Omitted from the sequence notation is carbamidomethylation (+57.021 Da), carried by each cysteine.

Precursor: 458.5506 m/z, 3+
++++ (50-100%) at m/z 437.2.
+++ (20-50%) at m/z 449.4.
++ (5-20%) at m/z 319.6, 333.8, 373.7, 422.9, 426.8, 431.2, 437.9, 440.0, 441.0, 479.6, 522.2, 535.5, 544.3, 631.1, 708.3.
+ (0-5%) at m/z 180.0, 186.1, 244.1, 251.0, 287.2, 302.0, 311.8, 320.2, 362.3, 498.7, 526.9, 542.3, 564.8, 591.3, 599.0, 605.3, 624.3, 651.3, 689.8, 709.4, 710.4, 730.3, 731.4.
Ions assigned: 522.2 y6, 651.3 y7, 708.3 y8, 479.6 y10^2, 544.3 y11^2, 287.2 b2, 333.8 b5^2, 362.3 b6^2, 426.8 b7^2, 498.7 b9^2, 542.3 b10^2, 535.5 y11-18^2, 709.4 y8 isotope
Candidate: (+26.02)-LM(+15.99)ELHGEGSSSGK
Confidence: 80%
Also possible: none
Observed mass: 1372.630 Da

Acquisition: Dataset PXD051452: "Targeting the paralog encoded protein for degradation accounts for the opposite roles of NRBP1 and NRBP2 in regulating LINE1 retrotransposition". Sample species: Homo sapiens. Experimental condition: strain: MCF-7; material: cells; extract: immunoprecipitate, in-gel trypsin digest. The peptides come from proteins digested with trypsin. MS2 resolution: low (0.5 m/z tolerance).